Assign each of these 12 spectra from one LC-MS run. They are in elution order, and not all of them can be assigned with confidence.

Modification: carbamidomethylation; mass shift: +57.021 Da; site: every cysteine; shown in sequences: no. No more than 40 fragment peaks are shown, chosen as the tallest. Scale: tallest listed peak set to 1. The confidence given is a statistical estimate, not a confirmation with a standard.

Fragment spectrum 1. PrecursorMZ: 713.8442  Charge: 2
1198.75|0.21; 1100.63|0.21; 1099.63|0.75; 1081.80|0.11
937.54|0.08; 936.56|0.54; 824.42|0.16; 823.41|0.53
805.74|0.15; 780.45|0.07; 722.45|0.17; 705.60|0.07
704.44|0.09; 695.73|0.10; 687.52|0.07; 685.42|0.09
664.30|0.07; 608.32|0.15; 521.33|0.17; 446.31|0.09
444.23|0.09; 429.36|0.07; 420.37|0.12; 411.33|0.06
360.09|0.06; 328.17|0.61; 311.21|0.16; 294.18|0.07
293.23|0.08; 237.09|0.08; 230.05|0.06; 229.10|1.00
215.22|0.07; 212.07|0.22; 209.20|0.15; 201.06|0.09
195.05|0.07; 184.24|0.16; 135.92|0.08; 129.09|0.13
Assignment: unassigned

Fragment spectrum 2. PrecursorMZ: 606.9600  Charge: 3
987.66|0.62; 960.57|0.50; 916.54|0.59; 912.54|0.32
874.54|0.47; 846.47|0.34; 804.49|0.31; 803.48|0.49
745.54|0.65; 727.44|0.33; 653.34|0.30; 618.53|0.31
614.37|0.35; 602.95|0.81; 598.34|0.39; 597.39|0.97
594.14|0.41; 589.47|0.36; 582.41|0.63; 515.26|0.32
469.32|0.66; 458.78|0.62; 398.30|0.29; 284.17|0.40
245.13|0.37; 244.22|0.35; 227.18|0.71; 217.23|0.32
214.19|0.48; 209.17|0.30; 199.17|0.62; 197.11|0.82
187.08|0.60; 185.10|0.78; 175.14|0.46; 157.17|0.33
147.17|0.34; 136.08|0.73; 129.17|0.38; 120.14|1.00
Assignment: QLEEDPFNTYIANHK
Confidence: high, 99%
Molecular formula: C81H119N21O27 | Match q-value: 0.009
Peak labels: 120.14 is F immonium; 602.95 is y10²⁺; 136.08 is Y immonium; 469.32 is y4; 745.54 is y6; 582.41 is y5; 960.57 is y8; 214.19 is a2; 284.17 is y2; 129.17 is y1-H2O; 147.17 is y1; 846.47 is y7; 727.44 is y6-H2O; 398.30 is y3

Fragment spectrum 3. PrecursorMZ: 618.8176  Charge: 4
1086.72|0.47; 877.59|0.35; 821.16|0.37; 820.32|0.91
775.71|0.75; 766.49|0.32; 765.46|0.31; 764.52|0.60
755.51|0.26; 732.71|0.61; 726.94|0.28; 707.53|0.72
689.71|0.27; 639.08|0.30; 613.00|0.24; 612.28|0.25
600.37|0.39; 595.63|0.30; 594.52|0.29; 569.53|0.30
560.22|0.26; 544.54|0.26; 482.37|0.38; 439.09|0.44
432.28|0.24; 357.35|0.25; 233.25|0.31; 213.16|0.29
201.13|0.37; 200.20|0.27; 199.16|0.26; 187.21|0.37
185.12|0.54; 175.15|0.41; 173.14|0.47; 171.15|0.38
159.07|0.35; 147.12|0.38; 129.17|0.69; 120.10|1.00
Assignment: not identified

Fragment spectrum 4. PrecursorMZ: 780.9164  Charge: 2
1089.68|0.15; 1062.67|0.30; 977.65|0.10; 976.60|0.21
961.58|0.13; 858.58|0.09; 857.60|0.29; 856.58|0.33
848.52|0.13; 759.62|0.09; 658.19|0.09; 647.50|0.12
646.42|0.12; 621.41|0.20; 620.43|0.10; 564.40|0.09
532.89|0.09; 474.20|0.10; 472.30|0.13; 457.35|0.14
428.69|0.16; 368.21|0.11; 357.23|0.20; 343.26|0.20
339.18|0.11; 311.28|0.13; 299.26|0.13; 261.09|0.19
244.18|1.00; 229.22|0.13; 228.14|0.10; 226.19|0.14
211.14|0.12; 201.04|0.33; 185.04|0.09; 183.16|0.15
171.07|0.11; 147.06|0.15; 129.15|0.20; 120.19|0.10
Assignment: ENLDKNIFEPTIK
Confidence: fairly high, 85%
Alternatives: other, very low, 15%
Molecular formula: C70H113N17O23 | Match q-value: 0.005
Peak labels: 244.18 is b2; 357.23 is b3; 129.15 is y1-H2O; 343.26 is y3-H2O; 147.06 is y1; 1089.68 is y9; 226.19 is b2-H2O; 472.30 is b4; 961.58 is y8; 339.18 is b3-H2O; 120.19 is F immonium

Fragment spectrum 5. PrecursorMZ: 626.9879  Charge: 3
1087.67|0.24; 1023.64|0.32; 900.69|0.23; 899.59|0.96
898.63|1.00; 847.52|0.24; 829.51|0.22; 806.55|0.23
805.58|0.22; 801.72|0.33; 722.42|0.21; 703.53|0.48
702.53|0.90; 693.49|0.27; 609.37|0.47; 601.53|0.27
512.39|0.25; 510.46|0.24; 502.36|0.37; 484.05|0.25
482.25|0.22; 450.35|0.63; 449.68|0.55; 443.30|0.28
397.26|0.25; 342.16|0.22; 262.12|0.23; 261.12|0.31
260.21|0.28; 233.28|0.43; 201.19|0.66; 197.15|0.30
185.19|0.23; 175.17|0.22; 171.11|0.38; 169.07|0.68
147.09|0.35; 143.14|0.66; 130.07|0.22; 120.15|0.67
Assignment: unknown

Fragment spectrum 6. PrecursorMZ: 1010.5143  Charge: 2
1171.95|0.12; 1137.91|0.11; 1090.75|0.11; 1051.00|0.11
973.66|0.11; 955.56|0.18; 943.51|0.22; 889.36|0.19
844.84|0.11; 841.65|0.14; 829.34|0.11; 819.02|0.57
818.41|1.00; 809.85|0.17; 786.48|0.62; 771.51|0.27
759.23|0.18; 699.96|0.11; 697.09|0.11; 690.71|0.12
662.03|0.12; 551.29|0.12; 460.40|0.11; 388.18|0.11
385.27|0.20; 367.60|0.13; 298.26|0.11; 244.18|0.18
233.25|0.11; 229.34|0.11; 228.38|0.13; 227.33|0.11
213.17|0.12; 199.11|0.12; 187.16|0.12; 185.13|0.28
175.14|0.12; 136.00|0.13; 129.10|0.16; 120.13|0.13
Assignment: unknown

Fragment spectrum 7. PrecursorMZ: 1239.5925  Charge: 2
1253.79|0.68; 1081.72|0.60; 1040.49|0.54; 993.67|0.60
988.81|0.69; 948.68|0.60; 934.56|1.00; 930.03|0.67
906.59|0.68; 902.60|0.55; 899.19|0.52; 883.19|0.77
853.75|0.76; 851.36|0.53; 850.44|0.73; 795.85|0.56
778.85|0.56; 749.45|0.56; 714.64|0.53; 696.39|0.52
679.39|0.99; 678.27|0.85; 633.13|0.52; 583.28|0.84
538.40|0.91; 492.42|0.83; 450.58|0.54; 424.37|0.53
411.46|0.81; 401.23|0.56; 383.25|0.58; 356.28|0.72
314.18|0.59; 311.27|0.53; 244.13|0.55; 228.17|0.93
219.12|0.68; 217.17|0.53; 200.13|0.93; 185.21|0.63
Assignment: no peptide assigned

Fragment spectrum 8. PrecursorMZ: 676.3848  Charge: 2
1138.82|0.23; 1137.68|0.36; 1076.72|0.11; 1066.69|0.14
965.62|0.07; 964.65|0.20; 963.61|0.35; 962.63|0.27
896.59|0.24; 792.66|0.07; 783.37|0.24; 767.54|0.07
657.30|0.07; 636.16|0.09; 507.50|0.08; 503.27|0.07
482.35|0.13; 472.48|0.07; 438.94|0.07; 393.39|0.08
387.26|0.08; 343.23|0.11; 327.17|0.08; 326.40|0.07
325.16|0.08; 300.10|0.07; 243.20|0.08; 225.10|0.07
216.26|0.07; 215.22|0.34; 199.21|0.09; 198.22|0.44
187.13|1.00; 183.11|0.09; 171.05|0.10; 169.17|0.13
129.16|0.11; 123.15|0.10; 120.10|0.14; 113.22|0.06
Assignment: no peptide assigned

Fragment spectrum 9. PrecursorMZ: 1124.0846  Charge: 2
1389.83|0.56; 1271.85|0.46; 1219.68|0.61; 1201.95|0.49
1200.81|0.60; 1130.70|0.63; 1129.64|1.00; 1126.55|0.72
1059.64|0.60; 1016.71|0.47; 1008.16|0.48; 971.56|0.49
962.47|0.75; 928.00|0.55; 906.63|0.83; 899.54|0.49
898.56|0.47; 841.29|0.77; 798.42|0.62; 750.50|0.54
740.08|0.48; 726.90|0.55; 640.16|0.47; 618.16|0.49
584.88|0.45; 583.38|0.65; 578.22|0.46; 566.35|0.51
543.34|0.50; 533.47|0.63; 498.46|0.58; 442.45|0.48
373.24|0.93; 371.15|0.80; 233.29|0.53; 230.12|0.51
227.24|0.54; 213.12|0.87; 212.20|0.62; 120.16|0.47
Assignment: IVITATQMMESMITNPLPTR
Confidence: fairly high, 90%
Molecular formula: C96H167N25O30S3 | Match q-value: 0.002
Peak labels: 1129.64 is y10; 373.24 is y3; 213.12 is b2; 583.38 is y5; 1130.70 is y10 M+1; 798.42 is y7; 498.46 is b5; 1389.83 is y12; 971.56 is b9-H2O

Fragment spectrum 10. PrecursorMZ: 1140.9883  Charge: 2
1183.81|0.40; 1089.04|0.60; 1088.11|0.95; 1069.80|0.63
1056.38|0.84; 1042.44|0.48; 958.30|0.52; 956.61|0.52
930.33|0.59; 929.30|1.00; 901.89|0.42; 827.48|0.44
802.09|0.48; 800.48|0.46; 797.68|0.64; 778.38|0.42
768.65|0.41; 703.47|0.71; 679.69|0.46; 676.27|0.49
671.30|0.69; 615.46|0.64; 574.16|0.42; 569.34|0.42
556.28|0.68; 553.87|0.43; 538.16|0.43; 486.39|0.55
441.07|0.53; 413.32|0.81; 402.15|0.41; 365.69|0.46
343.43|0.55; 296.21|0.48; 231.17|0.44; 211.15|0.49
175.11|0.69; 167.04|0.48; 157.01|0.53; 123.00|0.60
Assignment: unidentified

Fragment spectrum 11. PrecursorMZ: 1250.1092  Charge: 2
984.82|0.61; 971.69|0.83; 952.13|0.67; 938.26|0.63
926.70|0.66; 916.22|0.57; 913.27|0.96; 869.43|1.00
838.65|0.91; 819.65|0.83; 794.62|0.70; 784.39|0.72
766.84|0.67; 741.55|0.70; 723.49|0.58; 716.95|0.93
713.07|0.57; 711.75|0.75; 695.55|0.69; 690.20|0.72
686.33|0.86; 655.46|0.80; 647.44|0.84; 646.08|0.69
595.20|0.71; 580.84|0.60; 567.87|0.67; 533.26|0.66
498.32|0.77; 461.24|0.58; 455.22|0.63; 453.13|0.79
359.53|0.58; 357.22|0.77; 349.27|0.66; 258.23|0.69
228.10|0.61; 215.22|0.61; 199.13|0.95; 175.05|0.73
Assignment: ILNNQNGTIVDMFNMFSGGALSR
Confidence: low, 60%
Alternatives: other, low, 40%
Peak labels: 199.13 is a2; 716.95 is y13²⁺; 647.44 is y7; 175.05 is y1; 794.62 is y8; 455.22 is b4

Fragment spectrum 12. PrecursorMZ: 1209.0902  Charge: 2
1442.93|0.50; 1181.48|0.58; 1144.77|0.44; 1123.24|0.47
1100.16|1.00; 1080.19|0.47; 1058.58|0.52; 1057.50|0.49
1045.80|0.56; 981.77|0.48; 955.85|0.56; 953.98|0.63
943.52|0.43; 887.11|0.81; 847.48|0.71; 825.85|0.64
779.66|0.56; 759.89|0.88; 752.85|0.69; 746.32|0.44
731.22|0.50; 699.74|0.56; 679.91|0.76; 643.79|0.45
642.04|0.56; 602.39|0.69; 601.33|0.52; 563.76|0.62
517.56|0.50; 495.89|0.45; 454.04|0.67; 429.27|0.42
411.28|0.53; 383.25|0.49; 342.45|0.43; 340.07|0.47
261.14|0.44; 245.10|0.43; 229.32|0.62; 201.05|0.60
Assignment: no peptide assigned

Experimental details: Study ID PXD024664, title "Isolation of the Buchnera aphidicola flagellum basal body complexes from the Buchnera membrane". Source organism: Buchnera aphidicola str. APS (Acyrthosiphon pisum). enzyme=trypsin. The instrument was Orbitrap Fusion. Fragments were measured at unit resolution, so match them within 0.5 m/z.